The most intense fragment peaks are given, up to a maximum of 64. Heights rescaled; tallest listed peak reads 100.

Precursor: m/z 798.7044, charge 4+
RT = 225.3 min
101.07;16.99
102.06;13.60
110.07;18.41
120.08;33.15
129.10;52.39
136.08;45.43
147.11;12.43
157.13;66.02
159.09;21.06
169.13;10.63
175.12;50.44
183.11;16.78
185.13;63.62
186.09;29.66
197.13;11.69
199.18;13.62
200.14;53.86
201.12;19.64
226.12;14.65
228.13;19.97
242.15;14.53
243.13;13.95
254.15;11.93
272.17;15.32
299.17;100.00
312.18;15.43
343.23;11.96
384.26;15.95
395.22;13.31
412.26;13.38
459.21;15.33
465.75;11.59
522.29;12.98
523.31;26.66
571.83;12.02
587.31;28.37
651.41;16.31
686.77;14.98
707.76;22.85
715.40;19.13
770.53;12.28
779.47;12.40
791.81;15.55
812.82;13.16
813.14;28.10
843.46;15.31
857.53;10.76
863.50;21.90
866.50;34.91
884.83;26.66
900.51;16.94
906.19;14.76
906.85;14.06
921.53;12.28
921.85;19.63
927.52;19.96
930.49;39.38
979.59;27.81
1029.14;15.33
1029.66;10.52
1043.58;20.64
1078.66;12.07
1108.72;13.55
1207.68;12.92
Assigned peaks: 101.07 is imm. Q; 102.06 is imm. E; 110.07 is imm. H; 157.13 is a(2); 175.12 is y(1); 183.11 is internal LS-H2O; 185.13 is b(2); 186.09 is internal AN; 200.14 is internal NL-CO; 201.12 is internal LS; 228.13 is internal NL; 242.15 is internal LQ; 243.13 is internal LE; 299.17 is b(3); 312.18 is y(2); 384.26 is a(4); 395.22 is y(3)-CH4SO; 412.26 is b(4); 459.21 is y(3); 465.75 is y(7)++; 522.29 is y(8)++; 523.31 is y(4)-CH4SO; 571.83 is y(9)++; 587.31 is y(4); 651.41 is y(5)-CH4SO; 707.76 is y(18)+++; 715.40 is y(5); 779.47 is y(6)-CH4SO; 843.46 is y(6); 866.50 is y(7)-CH4SO; 884.83 is y(23)+++; 927.52 is y(24)+++; 930.49 is y(7); 979.59 is y(8)-CH4SO; 1043.58 is y(8); 1207.68 is y(10)-CH4SO
Likeliest peptide: IANLQTDLSDGLRLIALLEVLSQKKM[+15.9949]HR, 0.99
PTMs: oxidation on M26 | Theoretical neutral mass: 3190.7860 Da | Precursor mass error: +0.8 ppm | Backbone bonds with an ion: 14 of 27 | Protein: Filamin-A (FLNA, P21333) | Position in protein: 64-91 | Species: Homo sapiens

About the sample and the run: The sample was prepared from Homo sapiens. Experimental condition: material: primary fibroblasts; treatment: untreated control; extract: nuclear protein fraction; method: LC-MS/MS Q Exactive, data-dependent, label-free. The sample was digested using trypsin. Peptides were fragmented with HCD.